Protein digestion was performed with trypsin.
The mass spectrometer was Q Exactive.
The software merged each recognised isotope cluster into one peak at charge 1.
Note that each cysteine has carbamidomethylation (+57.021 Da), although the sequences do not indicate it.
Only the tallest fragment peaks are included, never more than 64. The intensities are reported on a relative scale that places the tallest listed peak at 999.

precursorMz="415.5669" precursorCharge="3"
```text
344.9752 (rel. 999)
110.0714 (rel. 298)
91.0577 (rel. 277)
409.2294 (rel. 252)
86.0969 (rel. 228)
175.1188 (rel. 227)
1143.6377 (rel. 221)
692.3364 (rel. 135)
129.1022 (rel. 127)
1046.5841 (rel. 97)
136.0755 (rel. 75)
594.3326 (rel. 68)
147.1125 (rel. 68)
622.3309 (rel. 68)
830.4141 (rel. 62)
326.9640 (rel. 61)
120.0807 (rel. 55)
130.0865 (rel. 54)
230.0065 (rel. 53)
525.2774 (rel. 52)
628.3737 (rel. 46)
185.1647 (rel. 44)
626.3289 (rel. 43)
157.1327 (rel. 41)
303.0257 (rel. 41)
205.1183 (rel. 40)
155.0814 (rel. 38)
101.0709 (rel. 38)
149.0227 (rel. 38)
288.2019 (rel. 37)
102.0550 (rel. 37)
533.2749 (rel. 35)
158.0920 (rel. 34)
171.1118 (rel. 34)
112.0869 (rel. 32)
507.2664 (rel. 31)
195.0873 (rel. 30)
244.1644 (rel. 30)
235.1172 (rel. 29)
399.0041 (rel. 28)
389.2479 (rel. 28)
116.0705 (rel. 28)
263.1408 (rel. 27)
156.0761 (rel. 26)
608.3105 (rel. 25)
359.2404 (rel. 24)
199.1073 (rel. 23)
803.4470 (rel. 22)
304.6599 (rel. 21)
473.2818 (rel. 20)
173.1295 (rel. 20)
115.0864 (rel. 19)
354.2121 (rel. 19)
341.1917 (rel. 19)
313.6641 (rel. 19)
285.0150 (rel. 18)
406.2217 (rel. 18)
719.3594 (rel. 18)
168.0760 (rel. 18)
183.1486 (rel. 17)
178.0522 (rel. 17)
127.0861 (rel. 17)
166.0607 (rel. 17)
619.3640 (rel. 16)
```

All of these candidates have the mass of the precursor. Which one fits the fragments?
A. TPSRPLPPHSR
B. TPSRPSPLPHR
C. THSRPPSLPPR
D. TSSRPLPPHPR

Select B (TPSRPSPLPHR).

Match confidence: confident
Ions assigned: 86.0969 (imm(L/I)) | 110.0714 (imm(H)) | 112.0869 (imm(R-NH3)) | 158.0920 (y1-NH3) | 171.1118 (a2) | 175.1188 (y1) | 199.1073 (b2) | 205.1183 (y3(2+)) | 304.6599 (b6-H2O(2+)) | 313.6641 (b6(2+)) | 341.1917 (PSR internal) | 409.2294 (y3) | 525.2774 (PSRPS internal) | 608.3105 (b6-H2O) | 619.3640 (y5) | 622.3309 (PSRPSP internal) | 626.3289 (b6) | 803.4470 (y7) | 1046.5841 (y9) | 1143.6377 (y10)